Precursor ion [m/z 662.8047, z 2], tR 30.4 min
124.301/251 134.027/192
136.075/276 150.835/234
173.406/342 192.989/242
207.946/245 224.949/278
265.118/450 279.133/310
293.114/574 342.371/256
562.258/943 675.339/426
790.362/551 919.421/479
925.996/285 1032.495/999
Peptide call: YQ(deam)LQ(deam)DLGGGDTR - very likely, 90%
Modified residues: deamidation on Q2 and deamidation on Q4
Calculated monoisotopic mass: 1323.5943 Da
Bonds covered: 5 of 11
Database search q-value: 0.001
From protein: Polyketide cyclase / dehydrase and lipid transport (FEAC_08220, A0A0D8FVR9)
Location: 90-101
What each peak is:
- 136.075: imm(Y)
- 265.118: a2
- 293.114: b2
- 562.258: y6
- 675.339: y7
- 790.362: y8
- 919.421: y9
- 1032.495: y10

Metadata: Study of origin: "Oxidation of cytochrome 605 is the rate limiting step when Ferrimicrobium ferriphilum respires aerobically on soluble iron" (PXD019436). The material is from Ferrimicrobium acidiphilum DSM 19497. Recorded for this sample: strain: DSM 19497; material: cells. Enzymatic digestion was performed using trypsin. Measured on Orbitrap Fusion (HCD).